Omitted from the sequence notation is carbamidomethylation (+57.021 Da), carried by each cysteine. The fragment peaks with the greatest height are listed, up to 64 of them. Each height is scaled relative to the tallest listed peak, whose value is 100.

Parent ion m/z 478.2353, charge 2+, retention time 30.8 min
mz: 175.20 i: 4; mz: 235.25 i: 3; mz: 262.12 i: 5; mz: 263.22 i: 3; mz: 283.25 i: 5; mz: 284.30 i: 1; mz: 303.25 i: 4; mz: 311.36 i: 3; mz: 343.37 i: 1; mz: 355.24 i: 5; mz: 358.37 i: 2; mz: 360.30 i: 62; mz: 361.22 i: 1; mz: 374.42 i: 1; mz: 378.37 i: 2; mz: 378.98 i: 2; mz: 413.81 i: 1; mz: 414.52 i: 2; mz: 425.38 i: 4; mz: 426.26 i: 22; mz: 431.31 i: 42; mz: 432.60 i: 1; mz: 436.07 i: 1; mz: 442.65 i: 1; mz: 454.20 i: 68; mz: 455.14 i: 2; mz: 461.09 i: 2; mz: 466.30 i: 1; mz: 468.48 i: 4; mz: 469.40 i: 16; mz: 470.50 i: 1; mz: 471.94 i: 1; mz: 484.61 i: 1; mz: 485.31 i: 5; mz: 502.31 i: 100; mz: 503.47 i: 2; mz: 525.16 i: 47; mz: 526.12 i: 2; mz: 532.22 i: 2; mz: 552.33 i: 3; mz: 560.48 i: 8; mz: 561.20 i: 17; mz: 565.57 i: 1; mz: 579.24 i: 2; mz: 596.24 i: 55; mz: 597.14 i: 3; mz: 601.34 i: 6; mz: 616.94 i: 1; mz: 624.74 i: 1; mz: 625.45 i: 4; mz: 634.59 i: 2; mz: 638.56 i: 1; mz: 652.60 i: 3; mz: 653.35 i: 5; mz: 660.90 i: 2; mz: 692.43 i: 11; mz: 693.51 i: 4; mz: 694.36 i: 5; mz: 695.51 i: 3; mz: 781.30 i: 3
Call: [Gln->pyro-Glu]-QENVAAGQR
Posterior probability: 99%
Close rivals: none
PTMs: cyclisation to pyroglutamate on the N-terminus
Chemical formula: C38H62N14O15
Theoretical neutral mass: 954.4519 Da
Share of listed intensity explained: 79%
Backbone bonds with an ion: 6 of 8
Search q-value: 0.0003
Precursor neutral mass: 954.456 Da
Residues the ladder does not order: Q1-N3
Peak identities:
175.20,y1
303.25,y2
355.24,b3
360.30,y3
361.22,y3 M+1
426.26,a4
431.31,y4
454.20,b4
455.14,b4 M+1
469.40,prec-H2O++
485.31,y5-NH3
502.31,y5
503.47,y5 M+1
525.16,b5
526.12,b5 M+1
579.24,b6-NH3
596.24,b6
597.14,b6 M+1
601.34,y6
653.35,b7
781.30,b8

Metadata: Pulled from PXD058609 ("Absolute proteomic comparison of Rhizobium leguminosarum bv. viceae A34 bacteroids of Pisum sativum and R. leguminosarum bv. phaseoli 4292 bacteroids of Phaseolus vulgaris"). The protein sample was treated with trypsin for digestion. Spectra were recorded on LTQ Orbitrap using CID fragmentation. Fragments were measured at unit resolution, so match them within 0.5 m/z.